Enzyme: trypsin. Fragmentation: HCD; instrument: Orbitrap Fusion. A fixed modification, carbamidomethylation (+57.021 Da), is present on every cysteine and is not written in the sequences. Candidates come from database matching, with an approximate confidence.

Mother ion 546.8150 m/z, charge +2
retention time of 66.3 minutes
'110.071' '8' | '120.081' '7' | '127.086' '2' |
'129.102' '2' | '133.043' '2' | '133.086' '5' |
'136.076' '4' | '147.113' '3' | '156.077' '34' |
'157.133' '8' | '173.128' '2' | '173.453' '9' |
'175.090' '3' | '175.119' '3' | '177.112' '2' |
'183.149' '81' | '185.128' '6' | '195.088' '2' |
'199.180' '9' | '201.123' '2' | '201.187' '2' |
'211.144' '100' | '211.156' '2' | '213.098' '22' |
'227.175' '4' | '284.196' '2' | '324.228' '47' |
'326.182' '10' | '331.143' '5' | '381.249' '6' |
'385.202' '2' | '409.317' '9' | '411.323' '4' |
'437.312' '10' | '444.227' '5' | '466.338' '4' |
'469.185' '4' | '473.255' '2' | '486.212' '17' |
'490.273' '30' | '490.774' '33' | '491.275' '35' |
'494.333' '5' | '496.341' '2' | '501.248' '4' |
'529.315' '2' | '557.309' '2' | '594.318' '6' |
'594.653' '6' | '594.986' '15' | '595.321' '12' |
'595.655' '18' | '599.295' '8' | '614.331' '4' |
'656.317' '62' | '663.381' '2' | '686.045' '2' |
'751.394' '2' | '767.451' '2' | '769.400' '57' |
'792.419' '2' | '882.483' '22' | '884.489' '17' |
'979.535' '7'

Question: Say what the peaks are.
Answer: y1 +H 156.077; y2 +G 213.098; y3 +L 326.182; y4 +C 486.212; y5 +I 599.295; y6 +G 656.317; y7 +I 769.400; y7++ 385.202; y8 +I 882.483; y9 +P 979.535; y9++ 490.273; b2 +LP 211.144; b3 +I 324.228; b4 +I 437.312; b5 +G 494.333; b7 +IC 767.451; y2-H2O 195.088; a2 183.149; a4 409.317; a5 466.338; internal II-CO 199.180; internal II 227.175; internal IIG 284.196; internal GIC 331.143; internal PIIG 381.249; internal IGIC 444.227; H immonium 110.071; C(cam) immonium 133.043; y9++ 13C 490.774; y9++ 13C2 491.275

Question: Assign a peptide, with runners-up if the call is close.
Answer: LPIIGICLGH, 0.99